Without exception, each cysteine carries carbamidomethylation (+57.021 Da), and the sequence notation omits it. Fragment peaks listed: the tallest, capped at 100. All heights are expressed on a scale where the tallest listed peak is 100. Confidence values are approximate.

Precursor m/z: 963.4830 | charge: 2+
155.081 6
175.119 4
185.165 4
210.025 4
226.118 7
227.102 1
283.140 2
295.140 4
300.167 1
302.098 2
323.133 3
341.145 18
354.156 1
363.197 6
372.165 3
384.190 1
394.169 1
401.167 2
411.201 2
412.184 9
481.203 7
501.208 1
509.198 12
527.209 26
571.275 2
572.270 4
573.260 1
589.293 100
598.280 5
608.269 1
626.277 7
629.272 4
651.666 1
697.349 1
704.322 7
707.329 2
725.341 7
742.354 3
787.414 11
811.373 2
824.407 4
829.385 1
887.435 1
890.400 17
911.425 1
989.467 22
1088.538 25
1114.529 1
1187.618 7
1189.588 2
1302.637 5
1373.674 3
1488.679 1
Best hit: TPINYARQAGHQDLADR
Chance of being right: 45%
Next best: GSVDHAHRPQVFFCLR, probability 10%
Annotated peaks (first sequence): {"175.119": "y1 +R", "911.425": "y8", "589.293": "b5", "571.275": "y5-H2O", "742.354": "y13-NH3 2+", "572.270": "b5-NH3"}

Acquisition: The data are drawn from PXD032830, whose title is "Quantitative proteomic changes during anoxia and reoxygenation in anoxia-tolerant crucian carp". Sample details: organism: Carassius carassius. The protease here was trypsin. Spectrometer: Q Exactive.